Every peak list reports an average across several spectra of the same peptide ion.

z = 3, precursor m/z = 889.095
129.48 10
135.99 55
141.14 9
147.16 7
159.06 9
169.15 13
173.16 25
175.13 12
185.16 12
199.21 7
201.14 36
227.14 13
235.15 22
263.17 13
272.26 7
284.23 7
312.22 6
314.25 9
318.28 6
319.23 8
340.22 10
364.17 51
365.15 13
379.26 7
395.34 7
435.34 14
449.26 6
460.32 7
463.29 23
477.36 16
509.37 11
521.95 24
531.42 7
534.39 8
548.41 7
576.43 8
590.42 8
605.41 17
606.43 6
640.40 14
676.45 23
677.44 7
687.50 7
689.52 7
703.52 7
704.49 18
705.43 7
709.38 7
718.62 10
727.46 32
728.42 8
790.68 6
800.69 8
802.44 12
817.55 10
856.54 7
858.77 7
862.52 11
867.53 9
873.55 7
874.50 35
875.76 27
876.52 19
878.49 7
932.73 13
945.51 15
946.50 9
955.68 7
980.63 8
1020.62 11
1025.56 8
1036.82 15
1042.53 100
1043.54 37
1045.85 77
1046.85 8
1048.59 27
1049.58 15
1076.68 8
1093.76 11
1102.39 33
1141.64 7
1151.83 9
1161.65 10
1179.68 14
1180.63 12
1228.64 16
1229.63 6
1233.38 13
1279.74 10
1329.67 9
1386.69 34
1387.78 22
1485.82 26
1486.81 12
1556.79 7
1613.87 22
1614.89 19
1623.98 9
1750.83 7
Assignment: AEYVLPEIHGAVGTGEPAFSMNYGR
Certainty: very strong, 99%
Lower-ranked matches: n/a
Theoretical neutral mass: 2664.2642 Da
Intensity explained: 60%
Backbone bonds with an ion: 20 of 24
Residues whose order the peaks leave open: A1-E2, P6-E7, G15-E16, Y23-G24
Annotated peaks: immonium Y at 135.99 | a2 at 173.16 | y1 at 175.13 | b2 at 201.14 | b3 at 364.17 | b3 iso1 at 365.15 | y3 at 395.34 | a4 at 435.34 | b4 at 463.29 | y4 at 509.37 | y9++ at 521.95 | a5 at 548.41 | b5 at 576.43 | y5 at 640.40 | y6-H2O at 709.38 | y6 at 727.46 | y6 iso1 at 728.42 | b7 at 802.44 | y7-H2O at 856.54 | y7 at 874.50 | y18++ at 932.73 | y8 at 945.51 | y8 iso1 at 946.50 | y9-NH3 at 1025.56 | y9 at 1042.53 | y9 iso1 at 1043.54 | y20++ at 1045.85 | y21++ at 1102.39 | y22++ at 1151.83 | y11 at 1228.64 | y11 iso1 at 1229.63 | y23++ at 1233.38 | b12 at 1279.74 | y12 at 1329.67 | y13 at 1386.69 | y13 iso1 at 1387.78 | y14 at 1485.82 | y14 iso1 at 1486.81 | y15 at 1556.79 | y16 at 1613.87 | y16 iso1 at 1614.89 | b16 at 1623.98 | y17 at 1750.83

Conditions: Taxon: Zea mays. Fragmentation by HCD. Fragment tolerance: 0.5 m/z.